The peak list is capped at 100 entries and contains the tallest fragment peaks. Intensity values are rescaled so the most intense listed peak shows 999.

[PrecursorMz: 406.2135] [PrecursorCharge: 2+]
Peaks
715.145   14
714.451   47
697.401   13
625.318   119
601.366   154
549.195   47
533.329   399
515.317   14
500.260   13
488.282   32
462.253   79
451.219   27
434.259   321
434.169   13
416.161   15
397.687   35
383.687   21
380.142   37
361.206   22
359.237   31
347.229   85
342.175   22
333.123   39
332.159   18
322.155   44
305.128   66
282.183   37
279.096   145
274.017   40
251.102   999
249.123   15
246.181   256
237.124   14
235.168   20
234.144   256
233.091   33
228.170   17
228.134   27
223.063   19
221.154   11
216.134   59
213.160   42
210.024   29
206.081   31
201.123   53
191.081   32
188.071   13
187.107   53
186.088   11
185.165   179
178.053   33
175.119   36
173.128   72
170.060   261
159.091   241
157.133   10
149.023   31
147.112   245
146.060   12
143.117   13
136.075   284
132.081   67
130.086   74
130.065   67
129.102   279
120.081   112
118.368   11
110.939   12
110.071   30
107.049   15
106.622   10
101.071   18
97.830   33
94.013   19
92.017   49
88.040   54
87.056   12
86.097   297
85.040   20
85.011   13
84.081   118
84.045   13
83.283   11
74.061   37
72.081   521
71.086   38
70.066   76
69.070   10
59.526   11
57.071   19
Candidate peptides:
1. DYVSLSK, probability 0.95
Modifications: none | Formula: C36H58N8O13 | Mass error: +0.1 ppm | Intensity explained: 58% | Bond coverage: 5 of 6 | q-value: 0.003 | Organism: Flavobacterium johnsoniae | Neutral mass: 810.412 Da
Peak annotations:
imm. V: 72.081
imm. K-17: 84.081
imm. L/I: 86.097
a1: 88.040
y1-18: 129.102
y1-17: 130.086
imm. Y: 136.075
y1: 147.112
internal SL-28: 173.128
internal VS: 187.107
internal SL: 201.123
y2-18: 216.134
y2: 234.144
a2: 251.102
b2: 279.096
y3: 347.229
y4: 434.259
y5-18: 515.317
y5: 533.329

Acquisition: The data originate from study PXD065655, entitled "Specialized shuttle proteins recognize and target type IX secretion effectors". The biological source of the sample is Flavobacterium johnsoniae. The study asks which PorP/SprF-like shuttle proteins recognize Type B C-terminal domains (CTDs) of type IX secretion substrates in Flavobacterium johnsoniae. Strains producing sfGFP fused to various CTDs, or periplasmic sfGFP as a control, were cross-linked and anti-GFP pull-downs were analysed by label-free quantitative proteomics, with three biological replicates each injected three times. Conditions of this sample: strain: CJ1827 (streptomycin-resistant derivative of ATCC 17061); material: cell lysate; medium: Casitone Yeast Extract (CYE); extract: anti-GFP co-immunoprecipitation after DSSO cross-linking. Proteins were cut into peptides with trypsin. Source instrument: Q Exactive Plus. These are deconvoluted peaks, so an ion of higher charge, the precursor included, can appear at its 1+ m/z.